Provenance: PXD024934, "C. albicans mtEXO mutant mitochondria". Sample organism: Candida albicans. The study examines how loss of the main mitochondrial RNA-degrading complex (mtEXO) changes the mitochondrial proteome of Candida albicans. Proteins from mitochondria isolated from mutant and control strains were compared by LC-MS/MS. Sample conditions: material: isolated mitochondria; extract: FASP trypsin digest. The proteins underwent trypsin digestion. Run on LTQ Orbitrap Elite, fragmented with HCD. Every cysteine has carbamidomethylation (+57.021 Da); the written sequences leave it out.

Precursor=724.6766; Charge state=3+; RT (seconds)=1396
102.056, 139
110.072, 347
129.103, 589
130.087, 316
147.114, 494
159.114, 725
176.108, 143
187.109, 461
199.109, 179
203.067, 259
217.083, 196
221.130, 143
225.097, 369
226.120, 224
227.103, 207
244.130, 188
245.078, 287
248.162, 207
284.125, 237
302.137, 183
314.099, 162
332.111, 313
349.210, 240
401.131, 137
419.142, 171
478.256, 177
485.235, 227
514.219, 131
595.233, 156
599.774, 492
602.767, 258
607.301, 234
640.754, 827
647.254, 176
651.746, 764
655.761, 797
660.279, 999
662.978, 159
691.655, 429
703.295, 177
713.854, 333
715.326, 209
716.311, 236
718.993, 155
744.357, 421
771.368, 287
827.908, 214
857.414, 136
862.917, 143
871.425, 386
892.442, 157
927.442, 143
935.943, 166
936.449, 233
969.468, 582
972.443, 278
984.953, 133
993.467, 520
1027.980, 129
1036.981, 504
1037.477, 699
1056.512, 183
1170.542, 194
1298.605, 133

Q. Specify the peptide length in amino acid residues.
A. It contains 19 residues.

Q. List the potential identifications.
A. VSDESIDKQNSPQHEETTK
How sure: 99%

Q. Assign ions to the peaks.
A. 102.056: Imm-E, 110.072: Imm-H, 129.103: y1-H2O, 130.087: y1-NH3, 147.114: y1, 159.114: a2, 187.109: b2, 203.067: SD internal, 217.083: ES internal, 226.120: PQ internal, 244.130: DK internal, 245.078: DE internal, 248.162: y2, 284.125: b3-H2O, 302.137: b3, 314.099: SDE-H2O internal, 332.111: SDE internal, 349.210: y3, 419.142: SDES internal, 478.256: y4, 485.235: y8^2+, 607.301: y5, 691.655: y18^3+, 713.854: y12^2+, 718.993: prec-NH3^3+, 744.357: y6, 771.368: y13^2+, 827.908: y14^2+, 862.917: y15-NH3^2+, 871.425: y15^2+, 927.442: y16-NH3^2+, 935.943: y16^2+, 936.449: y16^2+ isotope, 969.468: y8, 984.953: y17-NH3^2+, 993.467: y17^2+, 1027.980: y18-H2O^2+, 1036.981: y18^2+, 1037.477: y18^2+ isotope, 1056.512: y9, 1170.542: y10, 1298.605: y11